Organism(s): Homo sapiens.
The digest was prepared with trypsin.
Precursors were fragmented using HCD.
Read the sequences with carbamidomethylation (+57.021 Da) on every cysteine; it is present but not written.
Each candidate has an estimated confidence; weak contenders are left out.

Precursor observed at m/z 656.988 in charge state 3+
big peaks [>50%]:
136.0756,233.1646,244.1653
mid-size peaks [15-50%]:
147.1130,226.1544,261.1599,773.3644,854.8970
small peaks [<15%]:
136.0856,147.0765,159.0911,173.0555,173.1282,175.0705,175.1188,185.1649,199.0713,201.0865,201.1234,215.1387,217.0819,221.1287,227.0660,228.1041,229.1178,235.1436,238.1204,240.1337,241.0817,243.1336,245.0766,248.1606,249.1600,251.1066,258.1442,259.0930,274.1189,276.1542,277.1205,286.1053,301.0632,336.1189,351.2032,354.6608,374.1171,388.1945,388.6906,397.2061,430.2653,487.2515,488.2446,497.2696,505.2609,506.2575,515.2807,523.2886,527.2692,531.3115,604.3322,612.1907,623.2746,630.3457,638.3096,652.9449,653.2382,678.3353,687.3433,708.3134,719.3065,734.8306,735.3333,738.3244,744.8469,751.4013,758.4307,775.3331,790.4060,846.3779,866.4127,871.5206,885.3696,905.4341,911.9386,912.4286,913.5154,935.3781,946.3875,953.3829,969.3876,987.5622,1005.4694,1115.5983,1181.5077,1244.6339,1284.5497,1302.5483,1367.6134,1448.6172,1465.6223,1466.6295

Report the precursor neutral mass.
It comes to 1967.942 Da, via (m/z − 1.00728) × 3.

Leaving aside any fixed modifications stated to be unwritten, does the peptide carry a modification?
None to report.

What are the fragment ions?
136.0756 immonium Y, 147.1130 y1, 173.0555 GD internal, 199.0713 ES-H2O internal, 201.0865 AE internal, 201.1234 DL-CO internal, 217.0819 ES internal, 226.1544 y2-H2O, 227.0660 DE-H2O internal, 229.1178 DL internal, 233.1646 a2, 241.0817 EE-H2O internal, 244.1653 y2, 245.0766 DE internal, 259.0930 EE internal, 261.1599 b2, 336.1189 YGD internal, 374.1171 DEE internal, 430.2653 y4, 630.3457 y6, 678.3353 y12-H2O++, 687.3433 y12++, 744.8469 y13++, 758.4307 y7, 773.3644 y14++, 846.3779 y15-NH3++, 854.8970 y15++, 871.5206 y8, 1115.5983 y10, 1244.6339 y11

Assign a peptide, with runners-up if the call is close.
1. FLYGDEEEDLKAESVPK 99%

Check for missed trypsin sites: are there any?
The enzyme failed to cut after K11, giving a count of 1.